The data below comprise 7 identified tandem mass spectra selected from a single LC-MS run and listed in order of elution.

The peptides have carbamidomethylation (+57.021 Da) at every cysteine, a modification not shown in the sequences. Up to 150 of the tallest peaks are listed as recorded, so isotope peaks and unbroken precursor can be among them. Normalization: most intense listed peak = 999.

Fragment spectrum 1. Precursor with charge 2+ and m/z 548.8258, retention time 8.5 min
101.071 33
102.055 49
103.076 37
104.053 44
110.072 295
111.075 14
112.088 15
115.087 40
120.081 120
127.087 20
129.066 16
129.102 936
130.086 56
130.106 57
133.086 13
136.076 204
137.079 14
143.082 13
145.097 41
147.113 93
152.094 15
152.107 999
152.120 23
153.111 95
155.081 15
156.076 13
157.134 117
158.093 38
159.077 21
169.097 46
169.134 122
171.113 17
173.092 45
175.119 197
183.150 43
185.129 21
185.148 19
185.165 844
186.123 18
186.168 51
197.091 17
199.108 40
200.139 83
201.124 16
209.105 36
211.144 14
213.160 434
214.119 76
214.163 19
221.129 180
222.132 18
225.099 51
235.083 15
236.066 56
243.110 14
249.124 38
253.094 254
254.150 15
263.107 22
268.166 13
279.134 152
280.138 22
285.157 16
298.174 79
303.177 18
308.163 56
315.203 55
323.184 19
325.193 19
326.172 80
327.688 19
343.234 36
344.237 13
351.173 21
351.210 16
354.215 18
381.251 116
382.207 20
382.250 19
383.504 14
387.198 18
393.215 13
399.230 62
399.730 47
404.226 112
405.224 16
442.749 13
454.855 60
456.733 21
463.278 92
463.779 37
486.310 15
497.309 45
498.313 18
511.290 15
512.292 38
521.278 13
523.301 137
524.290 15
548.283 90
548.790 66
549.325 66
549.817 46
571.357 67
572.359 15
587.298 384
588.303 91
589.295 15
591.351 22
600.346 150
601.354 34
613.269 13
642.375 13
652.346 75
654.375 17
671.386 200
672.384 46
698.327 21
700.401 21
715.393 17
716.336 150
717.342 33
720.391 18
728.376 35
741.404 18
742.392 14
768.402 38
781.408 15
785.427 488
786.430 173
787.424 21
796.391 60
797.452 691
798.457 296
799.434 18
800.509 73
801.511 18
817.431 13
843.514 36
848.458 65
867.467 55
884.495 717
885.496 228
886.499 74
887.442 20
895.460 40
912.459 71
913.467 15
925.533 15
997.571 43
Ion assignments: 175.119 is y1+ +R | 303.177 is y2+ +Q | 404.226 is y3+ +T | 600.346 is y4+ +K[Crotonyl] | 671.386 is y5+ +A | 785.427 is y6+ +N | 393.215 is y6++ | 884.495 is y7+ +V | 442.749 is y7++ | 997.571 is y8+ +I | 213.160 is b2+ +VI | 497.309 is b5+ +VNA | 158.093 is y1-NH3+ | 387.198 is y3-NH3+ | 768.402 is y6-NH3+ | 867.467 is y7-NH3+ | 185.165 is a2+ | 285.157 is internal-VNA | 382.207 is internal-NAK[Crotonyl] | 101.071 is Imm-Q | 112.088 is Imm-R-NH3 | 186.168 is a2+ 13C | 214.163 is b2+ 13C | 498.313 is b5+ 13C | 601.354 is y4+ 13C | 672.384 is y5+ 13C | 786.430 is y6+ 13C | 885.496 is y7+ 13C | 886.499 is y7+ 13C2
Leading candidate: VIVNAK[Crotonyl]TQR (prob. 90%)

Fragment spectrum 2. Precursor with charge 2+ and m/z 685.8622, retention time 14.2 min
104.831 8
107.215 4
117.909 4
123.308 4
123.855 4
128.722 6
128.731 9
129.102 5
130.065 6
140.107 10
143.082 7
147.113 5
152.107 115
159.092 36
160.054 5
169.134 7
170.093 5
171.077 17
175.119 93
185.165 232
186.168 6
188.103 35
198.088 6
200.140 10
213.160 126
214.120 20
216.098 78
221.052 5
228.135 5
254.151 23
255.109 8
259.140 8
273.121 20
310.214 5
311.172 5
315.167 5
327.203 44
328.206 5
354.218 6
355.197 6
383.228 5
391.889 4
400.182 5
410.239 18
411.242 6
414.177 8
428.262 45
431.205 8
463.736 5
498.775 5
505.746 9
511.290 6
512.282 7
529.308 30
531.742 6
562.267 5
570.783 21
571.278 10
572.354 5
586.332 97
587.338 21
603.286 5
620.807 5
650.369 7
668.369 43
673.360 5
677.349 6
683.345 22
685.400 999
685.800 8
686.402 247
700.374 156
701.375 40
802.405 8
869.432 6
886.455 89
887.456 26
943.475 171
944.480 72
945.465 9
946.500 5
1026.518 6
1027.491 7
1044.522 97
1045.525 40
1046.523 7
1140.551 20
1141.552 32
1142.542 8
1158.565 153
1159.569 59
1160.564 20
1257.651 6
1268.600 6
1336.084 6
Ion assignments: 175.119 is y1+ +R | 428.262 is y3+ +GK[Crotonyl] | 529.308 is y4+ +T | 586.332 is y5+ +G | 700.374 is y6+ +N | 886.455 is y7+ +W | 1044.522 is y9+ +TG | 1158.565 is y10+ +N | 213.160 is b2+ +LV | 327.203 is b3+ +N | 354.218 is y2-NH3+ | 512.282 is y4-NH3+ | 683.345 is y6-NH3+ | 869.432 is y7-NH3+ | 1026.518 is y9-H2O+ | 1027.491 is y9-NH3+ | 1140.551 is y10-H2O+ | 570.783 is y10-H2O++ | 620.807 is y11-NH3++ | 410.239 is b4-H2O+ | 185.165 is a2+ | 677.349 is precursor-NH3++ | 188.103 is internal-NT-CO | 198.088 is internal-NT-H2O | 214.120 is internal-VN | 216.098 is internal-NT | 254.151 is internal-GK[Crotonyl] | 255.109 is internal-NTG-H2O | 273.121 is internal-NTG | 315.167 is internal-VNT | 355.197 is internal-TGK[Crotonyl] | 159.092 is Imm-W | 186.168 is a2+ 13C | 328.206 is b3+ 13C | 411.242 is b4-H2O+ 13C | 587.338 is y5+ 13C | 701.375 is y6+ 13C | 887.456 is y7+ 13C | 1045.525 is y9+ 13C | 1046.523 is y9+ 13C2 | 1159.569 is y10+ 13C | 1160.564 is y10+ 13C2
Leading candidate: LVNTGWNGTGK[Crotonyl]R (prob. 90%)

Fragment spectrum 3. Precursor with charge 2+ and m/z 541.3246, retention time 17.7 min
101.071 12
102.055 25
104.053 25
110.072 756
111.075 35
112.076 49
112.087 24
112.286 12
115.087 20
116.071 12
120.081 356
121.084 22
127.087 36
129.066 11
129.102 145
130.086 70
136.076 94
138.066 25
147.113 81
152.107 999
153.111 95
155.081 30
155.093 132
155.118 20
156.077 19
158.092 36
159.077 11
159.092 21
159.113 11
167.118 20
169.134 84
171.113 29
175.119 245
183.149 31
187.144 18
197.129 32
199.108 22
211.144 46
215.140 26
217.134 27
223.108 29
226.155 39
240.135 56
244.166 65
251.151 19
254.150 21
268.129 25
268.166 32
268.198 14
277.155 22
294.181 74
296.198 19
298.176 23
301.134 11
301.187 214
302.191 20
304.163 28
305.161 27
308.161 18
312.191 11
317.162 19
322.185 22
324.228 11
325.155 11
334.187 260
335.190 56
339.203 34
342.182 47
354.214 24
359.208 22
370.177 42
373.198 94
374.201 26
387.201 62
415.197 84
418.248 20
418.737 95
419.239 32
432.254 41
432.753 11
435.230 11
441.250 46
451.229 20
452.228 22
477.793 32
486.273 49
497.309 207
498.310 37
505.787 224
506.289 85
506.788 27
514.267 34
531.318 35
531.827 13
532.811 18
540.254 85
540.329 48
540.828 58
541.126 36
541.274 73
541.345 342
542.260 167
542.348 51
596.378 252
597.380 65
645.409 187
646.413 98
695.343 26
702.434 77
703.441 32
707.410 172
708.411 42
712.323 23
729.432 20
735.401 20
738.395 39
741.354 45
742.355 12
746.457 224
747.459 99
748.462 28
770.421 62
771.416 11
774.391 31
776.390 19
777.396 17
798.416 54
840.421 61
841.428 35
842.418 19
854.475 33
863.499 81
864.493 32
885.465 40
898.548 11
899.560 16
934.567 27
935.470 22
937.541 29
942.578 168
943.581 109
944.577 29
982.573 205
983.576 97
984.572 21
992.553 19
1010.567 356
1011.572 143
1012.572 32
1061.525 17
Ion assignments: 175.119 is y1+ +R | 322.185 is y2+ +F | 645.409 is y5+ +PII | 746.457 is y6+ +T | 942.578 is y7+ +K[Crotonyl] | 334.187 is b2+ +HK[Crotonyl] | 435.230 is b3+ +T | 158.092 is y1-NH3+ | 305.161 is y2-NH3+ | 418.248 is y3-NH3+ | 729.432 is y6-NH3+ | 317.162 is b2-NH3+ | 531.318 is precursor-H2O++ | 294.181 is internal-TPI-H2O | 312.191 is internal-TPI | 324.228 is internal-PII | 110.072 is Imm-H | 112.087 is Imm-R-NH3 | 120.081 is Imm-F | 111.075 is Imm-H 13C | 121.084 is Imm-F 13C | 335.190 is b2+ 13C | 646.413 is y5+ 13C | 747.459 is y6+ 13C | 748.462 is y6+ 13C2 | 943.581 is y7+ 13C | 944.577 is y7+ 13C2
Leading candidate: HK[Crotonyl]TPIIFR at M+2 (prob. 90%)

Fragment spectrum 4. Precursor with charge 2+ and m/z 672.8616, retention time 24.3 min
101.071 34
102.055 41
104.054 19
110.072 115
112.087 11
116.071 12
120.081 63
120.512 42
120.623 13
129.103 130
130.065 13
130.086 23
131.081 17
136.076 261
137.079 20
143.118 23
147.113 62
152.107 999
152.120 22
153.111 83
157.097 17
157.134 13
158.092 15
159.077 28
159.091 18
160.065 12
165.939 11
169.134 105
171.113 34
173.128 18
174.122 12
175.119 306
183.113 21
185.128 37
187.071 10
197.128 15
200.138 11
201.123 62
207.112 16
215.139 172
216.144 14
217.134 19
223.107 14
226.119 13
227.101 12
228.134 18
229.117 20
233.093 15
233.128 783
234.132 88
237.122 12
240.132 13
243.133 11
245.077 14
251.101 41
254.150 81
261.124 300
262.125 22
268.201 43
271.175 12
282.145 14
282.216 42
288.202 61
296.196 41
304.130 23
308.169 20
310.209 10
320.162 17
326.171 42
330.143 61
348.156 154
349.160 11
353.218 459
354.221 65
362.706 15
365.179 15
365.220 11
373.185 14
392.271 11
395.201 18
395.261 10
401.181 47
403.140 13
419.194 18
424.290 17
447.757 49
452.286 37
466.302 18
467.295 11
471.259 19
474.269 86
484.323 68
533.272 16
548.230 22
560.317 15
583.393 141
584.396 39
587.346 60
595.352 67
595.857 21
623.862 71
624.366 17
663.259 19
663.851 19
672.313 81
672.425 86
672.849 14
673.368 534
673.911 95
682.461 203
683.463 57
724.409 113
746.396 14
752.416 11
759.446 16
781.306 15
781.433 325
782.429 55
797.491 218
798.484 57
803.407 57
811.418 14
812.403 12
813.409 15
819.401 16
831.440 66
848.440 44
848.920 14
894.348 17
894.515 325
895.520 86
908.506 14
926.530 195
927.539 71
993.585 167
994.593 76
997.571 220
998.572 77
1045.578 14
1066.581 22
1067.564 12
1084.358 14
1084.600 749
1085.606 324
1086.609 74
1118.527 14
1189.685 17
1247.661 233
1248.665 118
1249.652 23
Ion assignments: 175.119 is y1+ +R | 288.202 is y2+ +L | 484.323 is y3+ +K[Crotonyl] | 583.393 is y4+ +V | 682.461 is y5+ +V | 797.491 is y6+ +D | 926.530 is y7+ +E | 997.571 is y8+ +A | 1084.600 is y9+ +S | 1247.661 is y10+ +Y | 261.124 is b2+ +PY | 348.156 is b3+ +S | 419.194 is b4+ +A | 548.230 is b5+ +E | 663.259 is b6+ +D | 158.092 is y1-NH3+ | 271.175 is y2-NH3+ | 467.295 is y3-NH3+ | 1066.581 is y9-H2O+ | 1067.564 is y9-NH3+ | 330.143 is b3-H2O+ | 401.181 is b4-H2O+ | 233.128 is a2+ | 320.162 is a3+ | 663.851 is precursor-H2O++ | 131.081 is internal-SA-CO | 159.077 is internal-SA | 223.107 is internal-YS-CO | 233.093 is internal-YS-H2O | 245.077 is internal-ED | 251.101 is internal-YS | 268.201 is internal-VK[Crotonyl]-CO | 296.196 is internal-VK[Crotonyl] | 102.055 is Imm-E | 112.087 is Imm-R-NH3 | 136.076 is Imm-Y | 137.079 is Imm-Y 13C | 234.132 is a2+ 13C | 262.125 is b2+ 13C | 349.160 is b3+ 13C | 584.396 is y4+ 13C | 683.463 is y5+ 13C | 927.539 is y7+ 13C | 998.572 is y8+ 13C | 1085.606 is y9+ 13C | 1086.609 is y9+ 13C2 | 1248.665 is y10+ 13C
Leading candidate: PYSAEDVVK[Crotonyl]LR (prob. 90%)

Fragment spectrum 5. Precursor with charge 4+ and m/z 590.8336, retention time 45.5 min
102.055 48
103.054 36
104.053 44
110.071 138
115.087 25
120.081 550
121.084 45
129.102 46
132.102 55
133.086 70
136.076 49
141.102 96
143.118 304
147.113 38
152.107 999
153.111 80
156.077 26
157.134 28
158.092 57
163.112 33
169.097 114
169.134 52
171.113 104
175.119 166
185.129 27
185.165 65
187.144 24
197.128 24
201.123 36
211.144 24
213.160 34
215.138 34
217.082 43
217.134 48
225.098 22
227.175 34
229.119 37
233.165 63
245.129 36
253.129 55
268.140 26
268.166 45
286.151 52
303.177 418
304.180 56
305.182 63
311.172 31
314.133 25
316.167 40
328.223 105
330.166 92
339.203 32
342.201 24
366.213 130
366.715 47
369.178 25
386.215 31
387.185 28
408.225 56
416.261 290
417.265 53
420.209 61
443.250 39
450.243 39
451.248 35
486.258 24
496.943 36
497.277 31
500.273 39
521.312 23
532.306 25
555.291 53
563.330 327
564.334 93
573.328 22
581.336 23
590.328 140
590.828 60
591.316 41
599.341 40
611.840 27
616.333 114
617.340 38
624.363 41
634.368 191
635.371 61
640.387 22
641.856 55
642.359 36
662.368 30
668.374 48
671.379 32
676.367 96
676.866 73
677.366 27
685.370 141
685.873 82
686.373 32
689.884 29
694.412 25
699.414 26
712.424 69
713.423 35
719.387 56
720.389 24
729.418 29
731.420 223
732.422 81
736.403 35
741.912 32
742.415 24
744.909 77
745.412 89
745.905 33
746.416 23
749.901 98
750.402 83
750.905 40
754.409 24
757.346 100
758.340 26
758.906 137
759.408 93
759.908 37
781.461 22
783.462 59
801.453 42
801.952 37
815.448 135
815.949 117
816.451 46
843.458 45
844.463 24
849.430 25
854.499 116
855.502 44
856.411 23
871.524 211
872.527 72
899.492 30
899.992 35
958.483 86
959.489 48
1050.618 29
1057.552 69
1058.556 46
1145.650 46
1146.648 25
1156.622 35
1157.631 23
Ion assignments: 175.119 is y1+ +R | 303.177 is y3+ +GA | 416.261 is y4+ +I | 563.330 is y5+ +F | 634.368 is y6+ +A | 731.420 is y7+ +P | 366.213 is y7++ | 245.129 is b2+ +FP | 555.291 is b4+ +NK[Crotonyl] | 668.374 is b5+ +I | 781.461 is b6+ +I | 1145.650 is b9+ +NIH | 573.328 is b9++ | 641.856 is b10++ +H | 685.370 is b11++ +S | 758.906 is b12++ +F | 815.448 is b13++ +L | 899.492 is b15++ +PA | 158.092 is y1-NH3+ | 286.151 is y3-NH3+ | 676.367 is b11-H2O++ | 749.901 is b12-H2O++ | 217.134 is a2+ | 590.828 is precursor++++ | 141.102 is internal-PA-CO | 143.118 is internal-IG-CO | 169.097 is internal-PA | 171.113 is internal-IG | 211.144 is internal-LP | 225.098 is internal-HS | 227.175 is internal-II | 311.172 is internal-NK[Crotonyl] | 316.167 is internal-PAF | 408.225 is internal-PNK[Crotonyl] | 110.071 is Imm-H | 120.081 is Imm-F | 121.084 is Imm-F 13C | 304.180 is y3+ 13C | 366.715 is y7++ 13C | 417.265 is y4+ 13C | 564.334 is y5+ 13C | 635.371 is y6+ 13C | 642.359 is b10++ 13C | 676.866 is b11-H2O++ 13C | 677.366 is b11-H2O++ 13C2 | 685.873 is b11++ 13C | 686.373 is b11++ 13C2 | 732.422 is y7+ 13C | 750.402 is b12-H2O++ 13C | 750.905 is b12-H2O++ 13C2 | 759.408 is b12++ 13C | 759.908 is b12++ 13C2 | 815.949 is b13++ 13C | 816.451 is b13++ 13C2 | 899.992 is b15++ 13C | 1146.648 is b9+ 13C
Leading candidate: FPNK[Crotonyl]IINIHHSFLPAFIGAR (prob. 90%)

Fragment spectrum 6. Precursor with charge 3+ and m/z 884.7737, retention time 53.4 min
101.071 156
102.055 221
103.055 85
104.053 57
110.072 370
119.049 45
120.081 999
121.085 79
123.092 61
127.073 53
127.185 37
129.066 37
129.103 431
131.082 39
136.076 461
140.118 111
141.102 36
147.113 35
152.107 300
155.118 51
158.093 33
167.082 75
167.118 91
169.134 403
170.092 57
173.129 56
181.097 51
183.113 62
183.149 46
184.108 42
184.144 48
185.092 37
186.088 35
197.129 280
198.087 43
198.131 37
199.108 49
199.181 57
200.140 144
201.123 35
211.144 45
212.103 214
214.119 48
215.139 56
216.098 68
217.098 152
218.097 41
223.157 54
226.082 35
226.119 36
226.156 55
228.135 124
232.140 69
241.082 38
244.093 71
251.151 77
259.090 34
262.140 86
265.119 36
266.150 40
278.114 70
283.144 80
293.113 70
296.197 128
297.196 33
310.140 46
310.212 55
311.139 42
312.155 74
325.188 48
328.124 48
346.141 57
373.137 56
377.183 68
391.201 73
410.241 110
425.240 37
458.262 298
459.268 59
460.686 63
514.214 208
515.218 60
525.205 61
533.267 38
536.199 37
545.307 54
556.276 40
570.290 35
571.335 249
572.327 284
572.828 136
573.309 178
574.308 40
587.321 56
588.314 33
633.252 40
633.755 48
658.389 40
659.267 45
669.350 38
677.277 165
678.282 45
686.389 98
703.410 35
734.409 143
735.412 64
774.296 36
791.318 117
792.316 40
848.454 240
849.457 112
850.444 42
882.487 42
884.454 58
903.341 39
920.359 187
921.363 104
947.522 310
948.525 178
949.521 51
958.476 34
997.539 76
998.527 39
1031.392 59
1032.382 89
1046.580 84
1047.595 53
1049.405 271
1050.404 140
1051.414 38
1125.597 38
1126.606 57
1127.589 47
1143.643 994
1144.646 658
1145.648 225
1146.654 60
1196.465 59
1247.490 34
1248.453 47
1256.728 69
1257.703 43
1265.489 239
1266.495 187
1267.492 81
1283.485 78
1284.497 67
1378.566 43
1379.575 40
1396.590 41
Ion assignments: 147.113 is y1+ +K | 262.140 is y2+ +D | 458.262 is y3+ +K[Crotonyl] | 571.335 is y4+ +L | 734.409 is y5+ +Y | 848.454 is y6+ +N | 947.522 is y7+ +V | 1046.580 is y8+ +V | 1143.643 is y9+ +P | 572.327 is y9++ | 1256.728 is y10+ +L | 199.108 is b2+ +PT | 514.214 is b5+ +EGE | 677.277 is b6+ +Y | 791.318 is b7+ +N | 920.359 is b8+ +E | 1049.405 is b9+ +E | 1196.465 is b10+ +F | 1283.485 is b11+ +S | 1396.590 is b12+ +L | 129.103 is y1-H2O+ | 1126.606 is y9-NH3+ | 181.097 is b2-H2O+ | 310.140 is b3-H2O+ | 659.267 is b6-H2O+ | 774.296 is b7-NH3+ | 903.341 is b8-NH3+ | 1031.392 is b9-H2O+ | 1032.382 is b9-NH3+ | 1265.489 is b11-H2O+ | 1378.566 is b12-H2O+ | 169.134 is internal-PV-CO | 173.129 is internal-SL-CO | 183.113 is internal-SL-H2O | 183.149 is internal-LP-CO | 197.129 is internal-PV | 201.123 is internal-SL | 211.144 is internal-LP | 214.119 is internal-VN | 216.098 is internal-NE-CO | 226.082 is internal-NE-H2O | 241.082 is internal-EE-H2O | 244.093 is internal-NE | 259.090 is internal-EE | 265.119 is internal-EY-CO | 278.114 is internal-YN | 293.113 is internal-EY | 296.197 is internal-PVV | 310.212 is internal-LK[Crotonyl] | 312.155 is internal-K[Crotonyl]D | 373.137 is internal-NEE | 377.183 is internal-VNY | 410.241 is internal-PVVN | 425.240 is internal-LK[Crotonyl]D | 536.199 is internal-EYNE | 587.321 is internal-NYLK[Crotonyl] | 686.389 is internal-PVVNYL | 102.055 is Imm-E | 120.081 is Imm-F | 136.076 is Imm-Y | 121.085 is Imm-F 13C | 198.131 is internal-PV 13C | 459.268 is y3+ 13C | 515.218 is b5+ 13C | 572.828 is y9++ 13C | 678.282 is b6+ 13C | 735.412 is y5+ 13C | 792.316 is b7+ 13C | 849.457 is y6+ 13C | 921.363 is b8+ 13C | 948.525 is y7+ 13C | 949.521 is y7+ 13C2 | 1050.404 is b9+ 13C | 1051.414 is b9+ 13C2 | 1144.646 is y9+ 13C | 1145.648 is y9+ 13C2 | 1146.654 is y9+ 13C3 | 1266.495 is b11-H2O+ 13C | 1267.492 is b11-H2O+ 13C2 | 1284.497 is b11+ 13C | 1379.575 is b12-H2O+ 13C
Leading candidate: PTEGEYNEEFSLLPVVNYLK[Crotonyl]DK (prob. 90%)

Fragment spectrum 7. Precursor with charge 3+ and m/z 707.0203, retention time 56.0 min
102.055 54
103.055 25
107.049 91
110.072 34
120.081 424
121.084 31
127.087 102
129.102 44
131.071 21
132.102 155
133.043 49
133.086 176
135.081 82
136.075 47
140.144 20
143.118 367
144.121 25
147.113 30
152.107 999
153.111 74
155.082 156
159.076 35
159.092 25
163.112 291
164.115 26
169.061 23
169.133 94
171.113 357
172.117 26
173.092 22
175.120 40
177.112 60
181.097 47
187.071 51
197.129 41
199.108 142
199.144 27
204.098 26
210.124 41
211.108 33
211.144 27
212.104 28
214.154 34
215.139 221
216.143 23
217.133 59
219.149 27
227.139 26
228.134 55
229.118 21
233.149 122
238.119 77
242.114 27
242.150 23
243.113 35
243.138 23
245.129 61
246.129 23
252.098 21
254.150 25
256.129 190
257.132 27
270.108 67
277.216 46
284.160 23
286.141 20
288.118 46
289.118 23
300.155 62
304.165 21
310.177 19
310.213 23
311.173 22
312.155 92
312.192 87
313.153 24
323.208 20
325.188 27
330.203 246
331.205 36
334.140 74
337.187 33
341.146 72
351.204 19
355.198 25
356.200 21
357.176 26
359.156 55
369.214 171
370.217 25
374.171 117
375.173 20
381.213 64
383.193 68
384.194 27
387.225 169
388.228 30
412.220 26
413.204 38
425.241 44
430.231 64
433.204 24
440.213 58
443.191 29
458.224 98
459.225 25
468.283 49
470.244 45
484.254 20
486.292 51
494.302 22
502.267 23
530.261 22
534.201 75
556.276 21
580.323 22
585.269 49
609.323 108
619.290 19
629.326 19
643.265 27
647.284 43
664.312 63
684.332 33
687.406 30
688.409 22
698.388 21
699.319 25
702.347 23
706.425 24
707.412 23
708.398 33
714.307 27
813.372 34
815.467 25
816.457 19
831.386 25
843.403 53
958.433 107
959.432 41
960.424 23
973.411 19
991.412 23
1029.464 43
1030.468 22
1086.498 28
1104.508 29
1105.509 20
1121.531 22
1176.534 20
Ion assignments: 132.102 is y1+ +L | 233.149 is y2+ +T | 330.203 is y3+ +P | 387.225 is y4+ +G | 486.292 is y5+ +V | 171.113 is b2+ +AV | 300.155 is b3+ +E | 357.176 is b4+ +G | 458.224 is b5+ +T | 702.347 is b7+ +PF | 831.386 is b8+ +E | 991.412 is b9+ +C | 1104.508 is b10+ +L | 215.139 is y2-H2O+ | 312.192 is y3-H2O+ | 369.214 is y4-H2O+ | 468.283 is y5-H2O+ | 440.213 is b5-H2O+ | 684.332 is b7-H2O+ | 813.372 is b8-H2O+ | 973.411 is b9-H2O+ | 1086.498 is b10-H2O+ | 699.319 is b12-H2O++ | 143.118 is a2+ | 430.231 is a5+ | 238.119 is internal-GTP-H2O | 254.150 is internal-VGP | 256.129 is internal-GTP | 270.108 is internal-EGT-H2O | 286.141 is internal-VEG | 288.118 is internal-EGT | 304.165 is internal-FVG | 334.140 is internal-DAF | 355.198 is internal-VGPT | 374.171 is internal-PFE | 383.193 is internal-K[Crotonyl]DA | 425.241 is internal-LK[Crotonyl]D | 470.244 is internal-CLK[Crotonyl] | 530.261 is internal-K[Crotonyl]DAF | 534.201 is internal-PFEC | 585.269 is internal-CLK[Crotonyl]D | 647.284 is internal-PFECL | 843.403 is internal-PFECLK[Crotonyl] | 102.055 is Imm-E | 120.081 is Imm-F | 133.043 is Imm-C(cam) | 121.084 is Imm-F 13C | 144.121 is a2+ 13C | 172.117 is b2+ 13C | 216.143 is y2-H2O+ 13C | 257.132 is internal-GTP 13C | 331.205 is y3+ 13C | 370.217 is y4-H2O+ 13C | 375.173 is internal-PFE 13C | 384.194 is internal-K[Crotonyl]DA 13C | 388.228 is y4+ 13C | 459.225 is b5+ 13C | 1105.509 is b10+ 13C
Leading candidate: AVEGTPFECLK[Crotonyl]DAFVGPTL (prob. 90%)

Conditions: Material from Escherichia coli was analysed. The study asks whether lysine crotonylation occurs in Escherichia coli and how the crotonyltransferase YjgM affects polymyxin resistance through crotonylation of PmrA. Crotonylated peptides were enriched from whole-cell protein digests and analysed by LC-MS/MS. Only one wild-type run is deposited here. Recorded for this sample: material: whole-cell protein; genotype: wild type; extract: crotonyl-lysine peptide enrichment. Digestion was done with trypsin. Fragmentation was carried out by HCD, with Q Exactive as the instrument.